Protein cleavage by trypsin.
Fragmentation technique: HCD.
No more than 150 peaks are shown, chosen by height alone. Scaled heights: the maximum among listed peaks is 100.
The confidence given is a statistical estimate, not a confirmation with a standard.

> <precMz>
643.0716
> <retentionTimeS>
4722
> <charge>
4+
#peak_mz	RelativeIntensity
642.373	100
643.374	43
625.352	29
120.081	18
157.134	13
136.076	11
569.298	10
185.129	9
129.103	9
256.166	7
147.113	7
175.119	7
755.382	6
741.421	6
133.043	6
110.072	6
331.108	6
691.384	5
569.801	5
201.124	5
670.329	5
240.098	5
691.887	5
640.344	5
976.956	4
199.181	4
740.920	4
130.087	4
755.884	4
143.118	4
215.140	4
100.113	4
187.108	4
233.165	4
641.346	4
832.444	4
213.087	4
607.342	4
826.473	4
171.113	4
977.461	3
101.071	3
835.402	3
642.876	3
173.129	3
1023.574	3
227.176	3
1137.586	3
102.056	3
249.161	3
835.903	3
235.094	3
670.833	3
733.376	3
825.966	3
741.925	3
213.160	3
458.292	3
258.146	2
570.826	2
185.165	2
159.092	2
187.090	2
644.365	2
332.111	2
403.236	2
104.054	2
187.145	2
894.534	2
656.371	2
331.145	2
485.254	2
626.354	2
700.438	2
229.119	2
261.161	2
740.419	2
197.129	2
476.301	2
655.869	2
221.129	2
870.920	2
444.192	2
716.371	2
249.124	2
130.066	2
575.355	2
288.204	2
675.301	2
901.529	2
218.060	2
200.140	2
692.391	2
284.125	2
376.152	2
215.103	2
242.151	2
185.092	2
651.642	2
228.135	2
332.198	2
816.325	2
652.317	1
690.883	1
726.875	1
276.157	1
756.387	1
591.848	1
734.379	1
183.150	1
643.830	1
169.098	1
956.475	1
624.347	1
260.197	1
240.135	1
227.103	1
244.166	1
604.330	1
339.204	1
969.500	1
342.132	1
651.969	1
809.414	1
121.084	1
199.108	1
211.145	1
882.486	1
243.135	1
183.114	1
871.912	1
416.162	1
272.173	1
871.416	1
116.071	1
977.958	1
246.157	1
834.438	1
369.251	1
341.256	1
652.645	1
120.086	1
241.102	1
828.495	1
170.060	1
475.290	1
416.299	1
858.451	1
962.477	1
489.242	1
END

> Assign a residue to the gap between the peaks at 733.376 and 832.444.
Between the peaks lies a gap of 99.068, matching valine (V), for which the residue mass is 99.068.

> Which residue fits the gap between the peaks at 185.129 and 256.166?
Observed 71.037, residue mass 71.037, matched to alanine (A).

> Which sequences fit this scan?
AIALFTPDAC(cam)GLSDPAHVESLQEK
Confidence: very strong
Not ruled out: none found

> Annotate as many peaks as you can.
120.081 imm(F) | 157.134 a2 | 569.298 y10^2 | 185.129 b2 | 129.103 y1-H2O | 256.166 b3 | 147.113 y1 | 755.382 y14^2 | 133.043 imm(C(cam)) | 110.072 imm(H) | 569.801 y10^2 13C | 670.329 y12^2 | 976.956 y18^2 | 130.087 y1-NH3 | 755.884 y14^2 13C | 832.444 y7 | 977.461 y18^2 13C | 101.071 imm(Q) | 835.402 y15^2 | 1137.586 y10 | 102.056 imm(E) | 835.903 y15^2 13C | 670.833 y12^2 13C | 733.376 y6 | 258.146 y2-H2O | 331.145 internal C(cam)GL | 485.254 y8^2 | 870.920 y16^2 | 130.066 y2-NH3^2 | 284.125 internal PDA | 651.642 y18^3 | 332.198 internal ALF | 726.875 y13^2 | 276.157 y2 | 756.387 y14^2 13C2 | 734.379 y6 13C | 604.330 y5 | 969.500 y8 | 121.084 imm(F) 13C | 882.486 b9-H2O | 871.912 y16^2 13C2 | 871.416 y16^2 13C | 977.958 y18^2 13C2 | 369.251 b4 | 341.256 a4

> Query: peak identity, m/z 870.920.
Identity of m/z 870.920: y16^2 - the last 16 residues (ACGLSDPAHVESLQEK), charge 2+.

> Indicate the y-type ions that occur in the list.
y1, y2, y5, y6, y7, y8, y10, y12, y13, y14, y15, y16 and y18.

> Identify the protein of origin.
Nuclear receptor subfamily 2 group F member 6 (NR2F6, P10588), residues 307 to 330.